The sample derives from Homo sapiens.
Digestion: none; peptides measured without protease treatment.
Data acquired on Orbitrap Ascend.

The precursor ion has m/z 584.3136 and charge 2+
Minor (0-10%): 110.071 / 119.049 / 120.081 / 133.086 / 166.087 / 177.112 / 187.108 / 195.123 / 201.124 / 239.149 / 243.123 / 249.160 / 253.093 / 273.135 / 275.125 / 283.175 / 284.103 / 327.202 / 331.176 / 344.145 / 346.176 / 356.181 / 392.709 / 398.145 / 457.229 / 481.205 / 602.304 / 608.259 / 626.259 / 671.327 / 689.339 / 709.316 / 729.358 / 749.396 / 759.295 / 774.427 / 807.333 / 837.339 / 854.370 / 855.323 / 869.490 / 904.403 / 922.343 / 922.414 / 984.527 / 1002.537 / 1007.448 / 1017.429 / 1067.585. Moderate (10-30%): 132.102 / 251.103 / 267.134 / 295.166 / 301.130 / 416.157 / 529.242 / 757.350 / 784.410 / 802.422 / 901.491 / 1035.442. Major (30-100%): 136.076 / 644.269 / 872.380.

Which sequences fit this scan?
1) HHVDLSLVTF [almost certain]

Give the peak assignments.
110.071 imm. H | 120.081 imm. F | 166.087 y1 | 267.134 y2 | 275.125 b2 | 356.181 b3-H2O | 392.709 b7-H2O++ | 602.304 b5 | 671.327 b6-H2O | 689.339 b6 | 774.427 a7 | 784.410 b7-H2O | 802.422 b7 | 901.491 b8 | 984.527 b9-H2O | 1002.537 b9
Probable second peptide in the scan: YHDLDIDYI, 2+, precursor 583.77. Ions: 132.102 y1 | 295.166 y2 | 301.130 b2 | 416.157 b3 | 529.242 b4 | 644.269 b5 | 757.350 b6 | 872.380 b7 | 1035.442 b8